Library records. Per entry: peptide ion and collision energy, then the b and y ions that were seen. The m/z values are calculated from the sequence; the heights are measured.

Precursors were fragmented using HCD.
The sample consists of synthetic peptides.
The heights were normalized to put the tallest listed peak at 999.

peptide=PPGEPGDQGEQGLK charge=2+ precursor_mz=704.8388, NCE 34
147.1128: 306 y(1)+
195.1128: 54 b(2)+
252.1343: 69 b(3)+
260.1969: 90 y(2)+
317.2183: 213 y(3)+
381.1768: 670 b(4)+
445.2769: 162 y(4)+
514.7540: 349 y(10)++
579.2753: 38 y(11)++
631.3409: 114 y(6)+
650.2780: 243 b(7)+
656.3124: 671 y(13)++
759.3995: 238 y(7)+
778.3366: 81 b(8)+
835.3581: 78 b(9)+
874.4265: 42 y(8)+
931.4479: 118 y(9)+
964.4007: 194 b(10)+
1028.5007: 999 y(10)+
1092.4592: 53 b(11)+
1149.4807: 150 b(12)+
1214.5648: 195 y(12)+
1262.5648: 49 b(13)+
1311.6176: 176 y(13)+

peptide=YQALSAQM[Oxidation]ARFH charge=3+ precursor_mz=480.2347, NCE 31
156.0768: 887 y(1)+
292.1292: 919 b(2)+
303.1452: 161 y(2)+
339.1630: 20 y(5)++
363.1663: 254 b(3)+
403.1923: 127 y(6)++
438.7109: 367 y(7)++
459.2463: 171 y(3)+
476.2504: 22 b(4)+
482.2269: 999 y(8)++
530.2834: 358 y(4)+
538.7689: 435 y(9)++
574.2875: 863 y(10)++
638.3168: 82 y(11)++
677.3188: 344 y(5)+
805.3774: 233 y(6)+
876.4145: 190 y(7)+
963.4465: 336 y(8)+
1076.5305: 32 y(9)+

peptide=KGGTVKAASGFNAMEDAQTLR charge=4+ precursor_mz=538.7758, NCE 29
175.1190: 330 y(1)+
186.1237: 30 b(2)+
288.2030: 151 y(2)+
294.6768: 48 y(5)++
344.1928: 38 b(4)+
389.2507: 432 y(3)+
397.2156: 62 b(13)+++
429.2456: 123 b(10)++
443.2613: 140 b(5)+
482.2318: 45 y(8)++
502.7798: 194 b(11)++
517.3093: 446 y(4)+
559.8013: 572 b(12)++
588.3464: 407 y(5)+
595.3198: 999 b(13)++
660.8401: 152 b(14)++
703.3734: 630 y(6)+
725.3614: 56 b(15)++
782.8748: 150 b(16)++
832.4159: 753 y(7)+
963.4564: 121 y(8)+

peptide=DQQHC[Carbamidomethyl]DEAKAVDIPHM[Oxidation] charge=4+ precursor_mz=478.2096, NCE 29
166.0532: 247 y(1)+
200.5861: 83 y(3)++
244.0928: 162 b(2)+
303.1122: 117 y(2)+
400.1649: 999 y(3)+
499.2604: 95 y(9)++
513.2490: 128 y(4)+
513.5624: 127 y(13)+++
556.2486: 67 y(14)+++
621.2952: 57 y(11)++
628.2759: 158 y(5)+
699.2911: 225 b(12)++
701.3105: 97 y(12)++
727.3444: 68 y(6)+
755.8332: 39 b(13)++
798.3815: 35 y(7)+
984.3476: 52 b(8)+

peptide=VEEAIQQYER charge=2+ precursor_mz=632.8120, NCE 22
175.1190: 126 y(1)+
229.1183: 792 b(2)+
304.1616: 136 y(2)+
358.1609: 323 b(3)+
362.1747: 20 y(5)++
418.7167: 33 y(6)++
429.1980: 467 b(4)+
454.2352: 25 y(7)++
467.2249: 218 y(3)+
518.7565: 328 y(8)++
542.2820: 340 b(5)+
583.2778: 129 y(9)++
595.2834: 373 y(4)+
670.3406: 111 b(6)+
723.3420: 999 y(5)+
798.3992: 65 b(7)+
836.4261: 467 y(6)+
907.4632: 423 y(7)+
961.4625: 48 b(8)+
1036.5059: 717 y(8)+
1090.5051: 52 b(9)+
1165.5483: 53 y(9)+

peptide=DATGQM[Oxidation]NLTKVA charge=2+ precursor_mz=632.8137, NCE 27
187.0713: 826 b(2)+
189.1234: 878 y(2)+
288.1190: 543 b(3)+
317.2183: 816 y(3)+
345.1405: 84 b(4)+
418.2660: 675 y(4)+
460.7471: 85 y(8)++
473.1991: 191 b(5)+
489.2579: 87 y(9)++
531.3501: 130 y(5)+
538.7557: 618 b(10)++
539.7817: 654 y(10)++
588.2899: 254 b(11)++
620.2344: 159 b(6)+
645.3930: 228 y(6)+
734.2774: 139 b(7)+
792.4284: 435 y(7)+
847.3615: 621 b(8)+
920.4870: 138 y(8)+
948.4091: 999 b(9)+
977.5084: 764 y(9)+
1076.5040: 300 b(10)+
1078.5562: 289 y(10)+

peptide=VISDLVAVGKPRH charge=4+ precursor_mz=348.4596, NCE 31
156.0768: 131 y(1)+
205.1190: 20 y(3)++
213.1598: 392 b(2)+
231.8100: 5 y(6)+++
255.4890: 11 y(7)+++
269.1664: 40 y(4)++
297.6772: 301 y(5)++
300.1918: 51 b(3)+
312.1779: 28 y(2)+
347.2114: 335 y(6)++
382.7299: 554 y(7)++
409.2306: 958 y(3)+
415.2187: 565 b(4)+
432.2641: 78 y(8)++
488.8062: 29 y(9)++
528.3028: 89 b(5)+
537.3256: 79 y(4)+
546.3196: 16 y(10)++
589.8356: 18 y(11)++
594.3470: 999 y(5)+
693.4155: 108 y(6)+
764.4526: 109 y(7)+
863.5210: 16 y(8)+

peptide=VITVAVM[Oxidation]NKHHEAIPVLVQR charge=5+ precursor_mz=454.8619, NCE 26
152.0924: 6 y(2)++
175.1190: 100 y(1)+
201.6266: 73 y(3)++
213.1598: 276 b(2)+
258.1686: 101 y(4)++
303.1775: 435 y(2)+
314.2074: 38 b(3)+
356.2292: 109 y(6)++
402.2459: 999 y(3)+
413.2758: 7 b(4)+
482.9222: 59 b(13)+++
514.2950: 17 y(13)+++
515.3300: 751 y(4)+
520.6169: 109 b(14)+++
552.9678: 35 b(15)+++
563.3069: 20 y(14)+++
596.3297: 12 y(15)+++
614.3984: 58 y(5)+
620.0087: 45 y(16)+++
711.4512: 83 y(6)+
723.8798: 242 b(13)++
780.4218: 621 b(14)++
828.9481: 52 b(15)++
878.4824: 100 b(16)++

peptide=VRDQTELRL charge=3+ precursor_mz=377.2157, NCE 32
132.1019: 205 y(1)+
186.1055: 15 b(3)++
201.1472: 11 y(3)++
256.1768: 139 b(2)+
288.2030: 704 y(2)+
371.2037: 399 b(3)+
401.2871: 999 y(3)+
499.2623: 338 b(4)+
515.7856: 73 y(8)++
530.3297: 619 y(4)+
600.3100: 78 b(5)+
631.3774: 126 y(5)+
729.3526: 19 b(6)+